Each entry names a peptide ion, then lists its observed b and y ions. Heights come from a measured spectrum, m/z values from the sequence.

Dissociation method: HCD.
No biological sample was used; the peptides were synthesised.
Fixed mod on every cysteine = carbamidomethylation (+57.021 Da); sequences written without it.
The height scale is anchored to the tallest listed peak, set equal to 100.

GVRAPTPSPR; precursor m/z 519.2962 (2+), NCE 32
157.0972 15 b2
175.1190 56 y1
272.1717 22 y2
313.1983 47 b3
340.1979 9 b7++
384.2354 16 b4
441.2512 18 y8++
456.2565 21 y4
582.3358 31 b6
654.3569 100 y6
725.3940 78 y7
766.4206 69 b8
863.4734 5 b9
881.4952 16 y8

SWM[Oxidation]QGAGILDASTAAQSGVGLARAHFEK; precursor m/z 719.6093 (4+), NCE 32
147.1128 29 y1
274.1186 24 b2
276.1554 6 y2
421.1540 11 b3
423.2238 16 y3
514.7855 7 y9++
549.2126 10 b4
560.2827 14 y4
592.8304 12 y11++
606.2341 7 b5
631.3198 7 y5
636.3464 43 y12++
677.2712 15 b6
700.3757 46 y13++
734.2927 41 b7
735.8942 100 y14++
771.4128 86 y15++
787.4210 9 y6
818.4045 7 b25+++
821.9366 54 y16++
847.3767 50 b8
858.4581 10 y7
865.4526 81 y17++
900.9712 38 y18++
958.4847 58 y19++
960.4608 13 b9
1015.0267 20 y20++
1028.5636 20 y9
1184.6534 10 y11
1271.6855 14 y12

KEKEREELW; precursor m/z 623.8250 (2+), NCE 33
205.0972 43 y1
258.1448 10 b2
318.1812 17 y2
386.2398 3 b3
400.7167 3 b6++
447.2238 2 y3
465.2380 33 b7++
495.2562 14 y7++
515.2824 2 b4
521.7800 87 b8++
559.7775 9 y8++
671.3835 3 b5
732.3675 16 y5
800.4261 7 b6
861.4101 29 y6
929.4687 37 b7
989.5051 100 y7
1042.5527 33 b8
1118.5476 94 y8

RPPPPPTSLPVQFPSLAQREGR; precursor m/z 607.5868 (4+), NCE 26
175.1190 1 y1
176.1106 1 b3++
224.6370 4 b4++
232.1404 1 y2
254.1611 13 b2
273.1634 2 b5++
321.6897 3 b6++
351.2139 1 b3
372.2136 1 b7++
415.7296 2 b8++
448.2667 1 b4
472.2716 2 b9++
495.6038 37 y13+++
507.2780 4 y9++
520.7980 2 b10++
533.2985 3 y14+++
570.3322 1 b11++
580.8122 8 y10++
634.3615 1 b12++
644.8415 17 y11++
645.3427 11 y5
660.6935 2 y18+++
693.0445 1 y19+++
694.3757 7 y12++
725.3954 7 y20+++
732.7357 3 b20+++
742.9020 100 y13++
799.4441 3 y14++
799.9381 2 b15++
830.4519 12 b8
842.9601 5 y15++
893.4839 2 y16++
942.0103 4 y17++
943.5359 13 b9

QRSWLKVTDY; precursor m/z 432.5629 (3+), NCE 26
182.0812 64 y1
285.1670 5 b2
297.1081 6 y2
372.1990 3 b3
400.2323 4 b6++
449.7665 13 b7++
500.2903 5 b8++
557.8038 100 b9++
625.3192 10 y5
671.3624 24 b5
738.4033 5 y6
799.4573 9 b6

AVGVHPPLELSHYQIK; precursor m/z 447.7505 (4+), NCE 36
147.1128 100 y1
171.1128 58 b2
260.1969 57 y2
344.6925 26 y5++
388.2085 16 y6++
388.2554 18 y3
442.2468 19 y11+++
551.3188 80 y4
565.8138 10 y9++
614.3402 51 y10++
619.3380 9 b12++
662.8666 80 y11++
688.3777 40 y5
731.3961 9 y12++
775.4097 74 y6
888.4938 34 y7
1017.5364 35 y8
1130.6205 28 y9
1227.6732 22 y10

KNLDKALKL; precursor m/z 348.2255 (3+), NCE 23
132.1019 100 y1
222.6627 16 y4++
260.1969 30 y2
286.7101 18 y5++
373.2809 25 y3
392.2398 8 b7++
444.3181 30 y4
456.2873 19 b8++
457.7871 46 y8++
471.2562 20 b4
687.4399 13 y6
783.4723 15 b7

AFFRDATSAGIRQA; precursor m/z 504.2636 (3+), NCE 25
219.1128 10 b2
244.1530 2 y4++
272.6637 7 y5++
308.1823 10 y6++
351.6983 7 y7++
354.6768 2 b6++
366.1812 1 b3
374.2146 15 y3
402.2221 2 y8++
405.2007 7 b7++
448.7167 3 b8++
484.2352 3 b9++
487.2987 16 y4
512.7460 1 b10++
544.3202 100 y5
569.2880 2 b11++
615.3573 40 y6
637.3093 4 b5
646.8389 54 y12++
647.3386 38 b12++
702.3893 32 y7
708.3464 15 b6
711.3679 6 b13++
720.3731 10 y13++
803.4370 3 y8
809.3940 17 b7
896.4261 16 b8
967.4632 3 b9
1024.4846 3 b10

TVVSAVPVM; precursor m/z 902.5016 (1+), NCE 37
201.1234 100 b2
249.1267 17 y2
300.1918 25 b3
346.1795 25 y3
387.2238 10 b4
458.2609 10 b5